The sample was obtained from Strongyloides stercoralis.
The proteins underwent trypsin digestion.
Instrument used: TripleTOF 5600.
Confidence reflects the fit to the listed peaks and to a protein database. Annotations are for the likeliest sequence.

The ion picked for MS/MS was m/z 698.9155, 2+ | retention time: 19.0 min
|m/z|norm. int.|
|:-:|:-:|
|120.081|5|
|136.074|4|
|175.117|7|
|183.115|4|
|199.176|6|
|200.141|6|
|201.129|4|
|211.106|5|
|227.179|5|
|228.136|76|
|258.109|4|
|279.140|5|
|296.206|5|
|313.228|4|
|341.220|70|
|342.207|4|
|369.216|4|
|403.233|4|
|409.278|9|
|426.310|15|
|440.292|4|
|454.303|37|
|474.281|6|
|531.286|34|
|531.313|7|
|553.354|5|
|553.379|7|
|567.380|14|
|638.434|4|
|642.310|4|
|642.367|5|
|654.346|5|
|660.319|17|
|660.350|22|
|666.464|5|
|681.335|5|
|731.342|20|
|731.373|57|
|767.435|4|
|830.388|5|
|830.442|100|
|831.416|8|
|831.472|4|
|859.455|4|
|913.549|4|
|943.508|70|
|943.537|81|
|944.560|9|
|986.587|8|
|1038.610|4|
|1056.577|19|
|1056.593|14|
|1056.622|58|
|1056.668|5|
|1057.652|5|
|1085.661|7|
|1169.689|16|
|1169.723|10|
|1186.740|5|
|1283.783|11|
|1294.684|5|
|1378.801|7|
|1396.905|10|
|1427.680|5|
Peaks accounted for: 175.12: y1 +R; 403.23: y3 +ID; 531.29: y5 +GA; 660.32: y6 +E; 731.37: y7 +A; 830.44: y8 +V; 943.51: y9 +I; 1056.59: y10 +I; 1169.69: y11 +L; 642.37: y12++ +N; 228.14: b2 +LN; 341.22: b3 +L; 454.30: b4 +I; 567.38: b5 +I; 666.46: b6 +V; 642.31: y6-H2O; 1038.61: y10-H2O; 211.11: b2-NH3; 200.14: a2; 313.23: a3; 426.31: a4; 258.11: internal-AEG
Best match: LNLIIVAEGAIDR
Confidence: near certain, 99%
PTMs: none
Chemical formula: C62H109N17O19
Matched intensity: 58%
Bond coverage: 10 of 12
Neutral mass: 1395.816 Da
Stretches of unproven order: G9-A10, I11-D12